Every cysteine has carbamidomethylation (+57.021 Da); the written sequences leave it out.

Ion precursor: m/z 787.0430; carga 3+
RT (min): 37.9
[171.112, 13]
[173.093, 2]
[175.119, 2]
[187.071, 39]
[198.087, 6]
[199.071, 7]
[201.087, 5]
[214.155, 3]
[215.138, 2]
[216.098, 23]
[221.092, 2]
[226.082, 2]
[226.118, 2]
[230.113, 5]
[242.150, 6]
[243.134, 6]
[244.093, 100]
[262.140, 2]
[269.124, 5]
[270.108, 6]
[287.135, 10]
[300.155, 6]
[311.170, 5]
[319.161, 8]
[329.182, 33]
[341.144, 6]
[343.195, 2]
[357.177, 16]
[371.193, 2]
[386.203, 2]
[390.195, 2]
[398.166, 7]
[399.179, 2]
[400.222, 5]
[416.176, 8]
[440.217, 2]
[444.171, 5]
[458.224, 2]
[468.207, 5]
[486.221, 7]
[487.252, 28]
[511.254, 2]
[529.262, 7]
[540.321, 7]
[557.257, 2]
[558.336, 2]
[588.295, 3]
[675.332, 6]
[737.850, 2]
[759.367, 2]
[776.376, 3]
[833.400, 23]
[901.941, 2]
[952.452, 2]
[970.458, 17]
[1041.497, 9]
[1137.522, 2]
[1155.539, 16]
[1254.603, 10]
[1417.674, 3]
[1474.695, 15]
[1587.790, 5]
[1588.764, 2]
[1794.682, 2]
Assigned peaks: 244.09: b3, 187.07: b2, 329.18: a4, 487.25: y5, 833.40: y9, 216.10: a3, 970.46: y10, 1155.54: y12, 357.18: b4, 1474.70: y15, 171.11: int GI, 1254.60: y13, 287.14: int ASQ, 1041.50: y11, 319.16: y3, 416.18: int EASQ, 486.22: b5, 529.26: a6, 243.13: int IE, 300.16: int GIE, 341.14: int PAGD, 242.15: int QI, 675.33: y7, 468.21: b5-H2O, 269.12: int ASQ-H2O, 201.09: int EA, 1587.79: y16, 400.22: int ASQI, 1417.67: y14, 588.30: y6, 214.16: int QI-CO, 776.38: y8, 458.22: a5, 371.19: int AGIE, 557.26: b6, 386.20: int SQIG, 221.09: int GY, 226.08: b3-H2O, 215.14: int IE-CO, 262.14: y2, 226.12: int PAG, 390.20: y4, 737.85: y15(2+), 1137.52: y12-H2O, 952.45: y10-H2O, 901.94: y18(2+), 173.09: int EA-CO
Assignment: DAGIEASQIGYVNAHGTSTPAGDK
Posterior probability: 99%
PTMs: none
Molecular formula: C99H155N29O38
Calculated mass: 2358.1088 Da
Bonds covered: 20 of 23
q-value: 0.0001
Order not shown by the fragments: D1-A2, S7-Q8, D23-K24

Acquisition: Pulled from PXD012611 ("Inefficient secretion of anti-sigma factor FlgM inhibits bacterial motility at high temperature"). Sample: Escherichia coli. Recorded for this sample: run type: fraction series; material: cells; pool: peptides of all growth temperatures (37°C and 42°C); extract: high pH reversed-phase peptide fraction. The proteins underwent trypsin digestion. Recorded on Q Exactive.